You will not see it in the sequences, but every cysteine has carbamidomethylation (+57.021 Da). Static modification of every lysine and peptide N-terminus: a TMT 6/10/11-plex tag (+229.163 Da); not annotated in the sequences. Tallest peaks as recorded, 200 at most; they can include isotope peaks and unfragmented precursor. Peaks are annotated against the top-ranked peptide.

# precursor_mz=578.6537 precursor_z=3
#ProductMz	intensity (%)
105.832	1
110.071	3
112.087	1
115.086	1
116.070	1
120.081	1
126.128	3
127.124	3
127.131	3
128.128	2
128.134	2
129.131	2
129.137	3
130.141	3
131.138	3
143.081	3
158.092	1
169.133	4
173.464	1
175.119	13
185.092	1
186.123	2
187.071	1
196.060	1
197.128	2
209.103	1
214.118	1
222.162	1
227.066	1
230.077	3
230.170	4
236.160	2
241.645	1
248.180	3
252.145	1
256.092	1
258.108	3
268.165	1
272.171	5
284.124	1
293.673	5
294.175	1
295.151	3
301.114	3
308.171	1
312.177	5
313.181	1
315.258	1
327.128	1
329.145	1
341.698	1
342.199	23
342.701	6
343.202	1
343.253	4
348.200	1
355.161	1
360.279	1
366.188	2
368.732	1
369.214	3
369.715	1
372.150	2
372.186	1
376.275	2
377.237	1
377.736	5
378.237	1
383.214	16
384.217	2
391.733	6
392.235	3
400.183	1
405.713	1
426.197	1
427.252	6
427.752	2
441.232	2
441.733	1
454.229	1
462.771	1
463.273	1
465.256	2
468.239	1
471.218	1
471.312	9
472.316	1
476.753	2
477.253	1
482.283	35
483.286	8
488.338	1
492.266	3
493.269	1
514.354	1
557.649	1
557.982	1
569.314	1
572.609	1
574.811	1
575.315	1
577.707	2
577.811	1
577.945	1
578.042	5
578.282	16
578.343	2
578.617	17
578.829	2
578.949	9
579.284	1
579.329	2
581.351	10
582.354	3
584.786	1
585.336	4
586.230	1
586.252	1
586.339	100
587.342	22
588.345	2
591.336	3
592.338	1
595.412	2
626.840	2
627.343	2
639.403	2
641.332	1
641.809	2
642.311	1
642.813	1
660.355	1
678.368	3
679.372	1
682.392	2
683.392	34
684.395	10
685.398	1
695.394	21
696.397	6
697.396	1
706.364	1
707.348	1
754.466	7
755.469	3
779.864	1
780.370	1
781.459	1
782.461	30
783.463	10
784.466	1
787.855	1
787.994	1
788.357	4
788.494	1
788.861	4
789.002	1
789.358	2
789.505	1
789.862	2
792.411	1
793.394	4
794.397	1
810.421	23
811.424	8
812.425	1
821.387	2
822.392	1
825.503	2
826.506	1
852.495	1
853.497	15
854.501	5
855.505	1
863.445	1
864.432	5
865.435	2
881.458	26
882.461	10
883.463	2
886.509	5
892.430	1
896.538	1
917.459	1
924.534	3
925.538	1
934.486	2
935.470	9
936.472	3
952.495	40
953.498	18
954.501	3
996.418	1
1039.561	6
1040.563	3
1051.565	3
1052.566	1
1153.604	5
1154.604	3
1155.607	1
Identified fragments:
y1 +R	175.119
y2 +H	312.177
y3 +A	383.214
y4 +V	482.283
y4^2	241.645
y5 +V	581.351
y6 +N	695.394
y6^2	348.200
y7 +D	810.421
y7^2	405.713
y8 +A	881.458
y8^2	441.232
y9 +A	952.495
y9^2	476.753
y10 +V	1051.565
y11^2 +P	574.811
b1 +L	343.253
b2 +Q	471.312
b3 +D	586.339
b4 +P	683.392
b5 +V	782.461
b6 +A	853.497
b7 +A	924.534
b8 +D	1039.561
b9 +N	1153.604
y1-NH3	158.092
y2-NH3	295.151
y3-NH3	366.188
y4-NH3	465.256
y6-NH3	678.368
y7-H2O	792.411
y7-NH3	793.394
y8-H2O	863.445
y8-NH3	864.432
y9-H2O	934.486
y9-NH3	935.470
y9-NH3^2	468.239
b3-NH3	569.314
a1	315.258
a5	754.466
a6	825.503
a7	896.538
internal AA-CO	115.086
internal AA	143.081
internal PV-CO	169.133
internal NV-CO	186.123
internal AD	187.071
internal PV	197.128
internal AH	209.103
internal NV	214.118
internal DN	230.077
internal AAD	258.108
internal PVA	268.165
internal ADN	301.114
internal VAH	308.171
internal DNV	329.145
internal AADN	372.150
internal ADNV	400.183
internal PVAAD	454.229
H immonium	110.071
R-NH3 immonium	112.087
tag ion	230.170
tag reporter	126.128
tag reporter	127.124
tag reporter	127.131
tag reporter	128.128
tag reporter	128.134
tag reporter	129.131
tag reporter	129.137
tag reporter	130.141
tag reporter	131.138
y2+i	313.181
y3+i	384.217
y8^2+i	441.733
b2+i	472.316
y9^2+i	477.253
y4+i	483.286
y11^2+i	575.315
y5+i	582.354
b3+i	587.342
b3+2i	588.345
y6-NH3+i	679.372
b4+i	684.395
b4+2i	685.398
y6+i	696.397
y6+2i	697.396
a5+i	755.469
b5+i	783.463
b5+2i	784.466
y7-NH3+i	794.397
y7+i	811.424
y7+2i	812.425
a6+i	826.506
b6+i	854.501
b6+2i	855.505
y8-NH3+i	865.435
y8+i	882.461
y8+2i	883.463
b7+i	925.538
y9-NH3+i	936.472
y9+i	953.498
y9+2i	954.501
b8+i	1040.563
y10+i	1052.566
b9+i	1154.604
b9+2i	1155.607
Candidates:
- LQDPVAADNVVAHR - 99%
Mods: only the fixed ones | Elemental formula: C72[13C]4H125N22[15N]O23 | Calculated mass: 1732.9423 Da | Error: -1.8 ppm | Cleavages seen: 13 of 13 | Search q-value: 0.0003 | From protein: Uncharacterized protein (CTHT_0055930, G0SC49) | Residues: 336-349

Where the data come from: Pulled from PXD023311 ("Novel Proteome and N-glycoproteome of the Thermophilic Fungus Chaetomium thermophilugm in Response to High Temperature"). The sample was sourced from Thermochaetoides thermophila. The sample: strain: CGMCC 3.17990; material: mycelium; medium: CCM medium; time: 3 days growth; temperature: 30, 50 and 55 °C mixed in one TMT set; fraction: 13. Cleavage enzyme: trypsin. The mass spectrometer used was Q Exactive Plus, with HCD as the fragmentation method.